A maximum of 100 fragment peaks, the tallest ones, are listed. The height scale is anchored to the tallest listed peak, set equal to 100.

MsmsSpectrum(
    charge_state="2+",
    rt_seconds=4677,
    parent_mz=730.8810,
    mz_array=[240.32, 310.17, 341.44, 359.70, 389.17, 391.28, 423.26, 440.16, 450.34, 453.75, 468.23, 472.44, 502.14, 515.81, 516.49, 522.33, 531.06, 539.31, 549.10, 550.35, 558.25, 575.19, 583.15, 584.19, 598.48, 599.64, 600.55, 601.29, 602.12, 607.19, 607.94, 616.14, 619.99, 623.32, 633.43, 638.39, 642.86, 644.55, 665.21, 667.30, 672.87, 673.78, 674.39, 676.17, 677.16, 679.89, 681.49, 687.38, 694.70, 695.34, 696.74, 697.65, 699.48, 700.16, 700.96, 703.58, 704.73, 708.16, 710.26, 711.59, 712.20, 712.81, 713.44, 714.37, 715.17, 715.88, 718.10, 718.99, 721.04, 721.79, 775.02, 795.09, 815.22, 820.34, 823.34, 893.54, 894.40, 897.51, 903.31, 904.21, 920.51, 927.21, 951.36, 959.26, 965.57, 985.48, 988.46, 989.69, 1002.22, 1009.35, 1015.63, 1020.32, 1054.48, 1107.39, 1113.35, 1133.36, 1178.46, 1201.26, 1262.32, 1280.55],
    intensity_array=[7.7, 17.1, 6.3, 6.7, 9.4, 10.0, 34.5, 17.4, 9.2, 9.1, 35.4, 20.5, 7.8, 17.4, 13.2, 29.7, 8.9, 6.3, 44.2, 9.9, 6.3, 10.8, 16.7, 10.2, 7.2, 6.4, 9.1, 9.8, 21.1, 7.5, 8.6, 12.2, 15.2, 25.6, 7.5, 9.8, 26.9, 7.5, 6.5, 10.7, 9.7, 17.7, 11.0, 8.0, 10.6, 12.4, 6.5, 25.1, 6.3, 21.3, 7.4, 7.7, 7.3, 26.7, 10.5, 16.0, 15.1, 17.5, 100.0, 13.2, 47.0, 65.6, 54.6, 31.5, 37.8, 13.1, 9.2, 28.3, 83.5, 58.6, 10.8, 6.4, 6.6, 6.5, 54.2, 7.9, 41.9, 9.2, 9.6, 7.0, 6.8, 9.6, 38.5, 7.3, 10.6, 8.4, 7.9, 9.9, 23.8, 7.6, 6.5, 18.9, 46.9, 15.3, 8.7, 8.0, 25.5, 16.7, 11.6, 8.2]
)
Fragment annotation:
y2: 310.17
b4-H2O: 389.17
y3: 423.26
y4: 522.33
a5: 539.31
b5-H2O: 549.10
y10²⁺: 601.29
y5: 623.32
y6: 710.26
b8-H2O: 820.34
y7: 823.34
y8: 894.40
b10-H2O: 1020.32
y9: 1054.48
b12: 1280.55
Ranked matches:
1. TGTFC[Carbamidomethyl]ALSTVLER[Label:13C(6)] (prob. 0.99)
Chemical formula: C56[13C]6H103N17O21S; Theoretical neutral mass: 1459.7436 Da; Protein: Receptor-type tyrosine-protein phosphatase alpha (Ptpra, P18052); Precursor neutral mass: 1459.747 Da; Residues the ladder does not order: T1-T3

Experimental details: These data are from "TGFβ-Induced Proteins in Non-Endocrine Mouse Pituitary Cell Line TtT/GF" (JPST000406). The sample originates from Mus musculus. Recorded for this sample: strain: TtT/GF; material: cultured cells; silac mix: vehicle (light) and SB431542 TGFβ receptor I inhibitor (heavy); fraction: fraction 10. Protein cleavage by trypsin. The spectra were recorded on LTQ Orbitrap. Fragments were measured at unit resolution, so match them within 0.5 m/z.